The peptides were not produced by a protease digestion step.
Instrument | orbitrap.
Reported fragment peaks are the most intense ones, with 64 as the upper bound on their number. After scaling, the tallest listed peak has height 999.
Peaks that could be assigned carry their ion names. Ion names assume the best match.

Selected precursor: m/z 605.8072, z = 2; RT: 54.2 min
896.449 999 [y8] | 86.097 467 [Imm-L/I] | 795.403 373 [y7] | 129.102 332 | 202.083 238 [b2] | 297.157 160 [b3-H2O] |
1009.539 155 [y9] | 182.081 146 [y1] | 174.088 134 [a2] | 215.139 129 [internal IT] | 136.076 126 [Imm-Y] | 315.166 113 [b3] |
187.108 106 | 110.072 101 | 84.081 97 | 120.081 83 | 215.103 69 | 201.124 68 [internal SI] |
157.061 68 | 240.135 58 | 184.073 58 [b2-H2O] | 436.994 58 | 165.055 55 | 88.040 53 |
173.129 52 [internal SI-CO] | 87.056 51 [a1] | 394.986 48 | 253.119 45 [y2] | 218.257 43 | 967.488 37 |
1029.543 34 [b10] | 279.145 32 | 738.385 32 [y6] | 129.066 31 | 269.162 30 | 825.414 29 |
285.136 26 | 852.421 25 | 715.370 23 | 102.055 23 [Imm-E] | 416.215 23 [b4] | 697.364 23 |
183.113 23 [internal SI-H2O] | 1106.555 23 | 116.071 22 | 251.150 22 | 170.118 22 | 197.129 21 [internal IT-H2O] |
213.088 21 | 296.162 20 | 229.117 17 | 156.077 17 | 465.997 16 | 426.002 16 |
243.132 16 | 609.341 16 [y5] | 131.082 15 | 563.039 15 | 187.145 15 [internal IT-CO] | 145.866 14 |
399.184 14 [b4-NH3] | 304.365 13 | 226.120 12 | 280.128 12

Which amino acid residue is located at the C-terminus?
Residue: tyrosine (Y).

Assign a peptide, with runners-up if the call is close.
NSITGERLSAY
P(correct): 0.99
Other candidates: -

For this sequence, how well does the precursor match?
Error in ppm: +0.7 (calculated m/z 605.8068).